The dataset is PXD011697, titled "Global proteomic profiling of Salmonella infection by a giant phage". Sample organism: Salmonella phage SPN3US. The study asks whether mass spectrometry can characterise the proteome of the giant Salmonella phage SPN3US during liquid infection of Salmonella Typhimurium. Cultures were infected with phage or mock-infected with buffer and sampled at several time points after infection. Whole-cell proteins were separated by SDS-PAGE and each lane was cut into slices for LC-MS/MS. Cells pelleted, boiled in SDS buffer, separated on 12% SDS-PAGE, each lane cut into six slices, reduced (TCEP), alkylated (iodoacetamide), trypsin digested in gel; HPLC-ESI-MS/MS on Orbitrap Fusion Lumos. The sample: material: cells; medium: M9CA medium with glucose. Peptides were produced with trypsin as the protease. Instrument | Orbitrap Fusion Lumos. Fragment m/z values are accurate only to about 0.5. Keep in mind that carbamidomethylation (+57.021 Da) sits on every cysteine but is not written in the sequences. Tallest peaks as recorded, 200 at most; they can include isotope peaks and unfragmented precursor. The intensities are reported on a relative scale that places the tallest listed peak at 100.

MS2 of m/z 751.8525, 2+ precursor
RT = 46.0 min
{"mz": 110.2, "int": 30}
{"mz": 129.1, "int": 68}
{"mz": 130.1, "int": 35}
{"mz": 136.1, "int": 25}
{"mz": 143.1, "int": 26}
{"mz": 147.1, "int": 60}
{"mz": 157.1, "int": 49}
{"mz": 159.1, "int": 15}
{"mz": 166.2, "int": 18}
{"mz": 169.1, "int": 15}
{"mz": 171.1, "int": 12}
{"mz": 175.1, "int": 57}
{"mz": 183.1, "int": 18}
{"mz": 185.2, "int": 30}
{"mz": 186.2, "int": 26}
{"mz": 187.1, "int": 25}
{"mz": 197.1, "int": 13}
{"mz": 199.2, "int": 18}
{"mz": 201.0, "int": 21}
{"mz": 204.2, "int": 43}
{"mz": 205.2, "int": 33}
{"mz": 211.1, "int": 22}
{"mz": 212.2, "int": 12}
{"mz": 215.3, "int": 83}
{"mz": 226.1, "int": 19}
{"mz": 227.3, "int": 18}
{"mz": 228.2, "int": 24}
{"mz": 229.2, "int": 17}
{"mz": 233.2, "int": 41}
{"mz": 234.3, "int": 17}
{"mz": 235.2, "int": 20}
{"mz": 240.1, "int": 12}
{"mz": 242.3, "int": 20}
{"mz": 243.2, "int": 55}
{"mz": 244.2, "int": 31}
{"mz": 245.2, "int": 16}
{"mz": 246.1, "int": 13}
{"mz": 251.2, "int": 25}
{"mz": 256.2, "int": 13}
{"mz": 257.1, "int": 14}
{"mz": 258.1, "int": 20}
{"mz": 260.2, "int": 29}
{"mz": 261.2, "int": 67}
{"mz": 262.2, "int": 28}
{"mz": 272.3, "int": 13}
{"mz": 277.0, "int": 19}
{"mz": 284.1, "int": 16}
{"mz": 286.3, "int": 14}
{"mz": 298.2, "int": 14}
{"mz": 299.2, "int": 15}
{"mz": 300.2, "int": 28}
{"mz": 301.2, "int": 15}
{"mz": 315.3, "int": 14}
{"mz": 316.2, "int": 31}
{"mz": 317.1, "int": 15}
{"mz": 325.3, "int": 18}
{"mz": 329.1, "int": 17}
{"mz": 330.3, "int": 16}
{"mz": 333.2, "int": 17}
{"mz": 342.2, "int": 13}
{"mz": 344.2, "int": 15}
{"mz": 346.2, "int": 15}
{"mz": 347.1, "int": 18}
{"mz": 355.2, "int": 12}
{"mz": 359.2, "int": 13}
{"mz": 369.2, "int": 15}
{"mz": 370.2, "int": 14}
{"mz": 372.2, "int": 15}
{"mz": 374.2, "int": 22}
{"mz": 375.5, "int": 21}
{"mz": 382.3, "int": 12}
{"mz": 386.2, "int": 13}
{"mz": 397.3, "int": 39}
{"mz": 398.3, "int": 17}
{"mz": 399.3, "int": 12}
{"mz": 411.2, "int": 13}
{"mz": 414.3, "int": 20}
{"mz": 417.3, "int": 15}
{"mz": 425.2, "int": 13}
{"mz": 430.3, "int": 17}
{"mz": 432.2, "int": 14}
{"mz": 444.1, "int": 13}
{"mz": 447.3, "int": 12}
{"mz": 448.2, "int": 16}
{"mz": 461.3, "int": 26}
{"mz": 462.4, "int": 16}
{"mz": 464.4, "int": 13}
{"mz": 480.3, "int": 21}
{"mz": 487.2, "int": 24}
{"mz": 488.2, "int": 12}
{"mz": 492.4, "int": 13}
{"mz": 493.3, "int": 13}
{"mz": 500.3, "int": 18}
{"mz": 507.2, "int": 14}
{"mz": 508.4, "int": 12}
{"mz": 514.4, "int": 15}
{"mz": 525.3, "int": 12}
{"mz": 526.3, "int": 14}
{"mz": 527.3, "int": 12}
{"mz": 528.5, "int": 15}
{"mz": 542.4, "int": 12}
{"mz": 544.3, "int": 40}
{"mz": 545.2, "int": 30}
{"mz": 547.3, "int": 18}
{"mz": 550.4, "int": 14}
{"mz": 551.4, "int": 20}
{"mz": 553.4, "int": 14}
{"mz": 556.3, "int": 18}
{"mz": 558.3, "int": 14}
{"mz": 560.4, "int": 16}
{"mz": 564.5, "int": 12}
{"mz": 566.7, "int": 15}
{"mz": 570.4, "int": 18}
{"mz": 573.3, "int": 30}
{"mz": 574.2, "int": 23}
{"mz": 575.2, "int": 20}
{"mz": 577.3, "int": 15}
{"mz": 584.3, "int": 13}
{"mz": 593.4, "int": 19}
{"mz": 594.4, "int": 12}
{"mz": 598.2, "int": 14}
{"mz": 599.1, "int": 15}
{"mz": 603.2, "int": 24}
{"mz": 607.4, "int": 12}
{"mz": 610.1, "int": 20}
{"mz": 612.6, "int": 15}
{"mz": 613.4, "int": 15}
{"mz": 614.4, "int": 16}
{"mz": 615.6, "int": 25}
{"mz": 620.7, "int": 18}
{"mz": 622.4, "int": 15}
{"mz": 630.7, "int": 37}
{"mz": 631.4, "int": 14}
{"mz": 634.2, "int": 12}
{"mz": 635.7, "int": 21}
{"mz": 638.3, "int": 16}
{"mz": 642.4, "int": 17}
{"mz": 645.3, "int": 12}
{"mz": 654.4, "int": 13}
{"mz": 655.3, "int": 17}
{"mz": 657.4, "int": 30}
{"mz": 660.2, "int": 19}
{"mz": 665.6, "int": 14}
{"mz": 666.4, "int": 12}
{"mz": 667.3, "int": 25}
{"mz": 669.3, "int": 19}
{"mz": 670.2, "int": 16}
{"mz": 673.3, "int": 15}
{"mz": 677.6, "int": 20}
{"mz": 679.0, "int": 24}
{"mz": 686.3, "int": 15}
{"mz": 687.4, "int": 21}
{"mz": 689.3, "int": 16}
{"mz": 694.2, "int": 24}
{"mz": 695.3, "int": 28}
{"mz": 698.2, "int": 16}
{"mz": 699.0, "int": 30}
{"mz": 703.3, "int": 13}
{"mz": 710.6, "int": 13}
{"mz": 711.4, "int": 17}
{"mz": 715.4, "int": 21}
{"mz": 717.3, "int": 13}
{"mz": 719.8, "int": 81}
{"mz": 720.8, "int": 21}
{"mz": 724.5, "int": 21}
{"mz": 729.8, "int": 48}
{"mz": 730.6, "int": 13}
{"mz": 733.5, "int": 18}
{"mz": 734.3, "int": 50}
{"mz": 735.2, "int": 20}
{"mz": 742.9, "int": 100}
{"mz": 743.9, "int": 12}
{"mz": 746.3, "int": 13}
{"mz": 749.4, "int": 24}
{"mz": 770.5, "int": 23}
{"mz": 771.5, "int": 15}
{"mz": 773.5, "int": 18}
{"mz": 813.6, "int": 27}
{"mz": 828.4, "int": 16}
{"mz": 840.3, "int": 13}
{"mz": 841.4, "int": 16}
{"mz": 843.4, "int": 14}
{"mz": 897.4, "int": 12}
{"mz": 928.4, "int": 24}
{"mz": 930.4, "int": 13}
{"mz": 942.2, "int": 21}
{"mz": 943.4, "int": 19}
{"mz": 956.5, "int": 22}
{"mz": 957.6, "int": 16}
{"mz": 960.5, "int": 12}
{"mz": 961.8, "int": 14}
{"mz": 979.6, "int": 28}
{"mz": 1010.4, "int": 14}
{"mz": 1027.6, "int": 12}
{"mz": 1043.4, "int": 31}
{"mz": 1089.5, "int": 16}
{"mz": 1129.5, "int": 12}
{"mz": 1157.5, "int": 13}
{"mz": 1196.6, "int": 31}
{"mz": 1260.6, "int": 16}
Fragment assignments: 147.1 = y1 | 260.2 = y2 | 397.3 = y3 | 544.3 = y4 | 657.4 = y5 | 813.6 = y7 | 928.4 = y8 | 1043.4 = y9 | 1260.6 = y11 | 630.7 = y11^2 | 243.2 = b2 | 300.2 = b3 | 575.2 = b5 | 129.1 = y1-18 | 526.3 = y4-18 | 828.4 = b8-18 | 215.3 = a2 | 272.3 = a3 | 432.2 = a4 | 547.3 = a5 | 742.9 = precursor-18^2 | 110.2 = imm H
First choice: IEGCDDGVIM(+15.99)HLK
Posterior probability: 99%
PTMs: oxidation on M10
Elemental formula: C62H103N17O22S2
Cleavages seen: 10 of 12
Neutral mass: 1501.690 Da